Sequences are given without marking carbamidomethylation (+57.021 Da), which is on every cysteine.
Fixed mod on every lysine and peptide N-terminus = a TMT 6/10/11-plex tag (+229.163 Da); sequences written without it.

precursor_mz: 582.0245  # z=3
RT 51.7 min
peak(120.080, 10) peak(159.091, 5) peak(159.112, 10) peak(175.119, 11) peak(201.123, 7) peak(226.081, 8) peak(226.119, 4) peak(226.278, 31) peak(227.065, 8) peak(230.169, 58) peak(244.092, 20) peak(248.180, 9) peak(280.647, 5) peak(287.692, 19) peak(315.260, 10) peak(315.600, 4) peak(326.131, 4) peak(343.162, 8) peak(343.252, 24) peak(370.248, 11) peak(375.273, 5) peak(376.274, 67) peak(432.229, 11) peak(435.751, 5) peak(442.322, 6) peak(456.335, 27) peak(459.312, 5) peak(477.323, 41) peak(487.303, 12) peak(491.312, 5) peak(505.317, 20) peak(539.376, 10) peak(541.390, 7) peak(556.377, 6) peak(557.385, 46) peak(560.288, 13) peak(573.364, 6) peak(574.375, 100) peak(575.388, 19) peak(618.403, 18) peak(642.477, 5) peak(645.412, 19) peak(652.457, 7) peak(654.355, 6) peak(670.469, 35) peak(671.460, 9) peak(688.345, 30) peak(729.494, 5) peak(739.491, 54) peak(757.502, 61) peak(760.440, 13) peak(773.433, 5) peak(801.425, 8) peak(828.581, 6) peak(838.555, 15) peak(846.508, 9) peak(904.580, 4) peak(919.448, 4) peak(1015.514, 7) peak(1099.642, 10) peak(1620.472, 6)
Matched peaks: 201.123 [int LS], 230.169 [intact tag], 244.092 [int QD], 287.692 [y3++], 315.260 [a1], 343.162 [int VQD], 343.252 [b1], 376.274 [y1], 435.751 [y6-H2O++], 456.335 [b2], 459.312 [y2-H2O], 477.323 [y2], 539.376 [b3-H2O], 557.385 [b3], 574.375 [y3], 642.477 [a4], 645.412 [y4], 652.457 [b4-H2O], 670.469 [b4], 739.491 [b5-H2O], 757.502 [b5], 760.440 [y5], 838.555 [b6-H2O]
Possible sequences: {"LITLSVQDAPTK": "99%"}
Mass error: -1.8 ppm | Share of listed intensity explained: 65% | Order taken from the database: V6-Q7

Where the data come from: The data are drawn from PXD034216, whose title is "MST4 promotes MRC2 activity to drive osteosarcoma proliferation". Sample from Homo sapiens. Sample conditions: strain: SaOS-2; material: osteosarcoma cells; tmt mix: MST4 overexpression and empty vector control, three replicates each. Protein cleavage by trypsin. Precursors were fragmented using HCD; instrument: Orbitrap Fusion.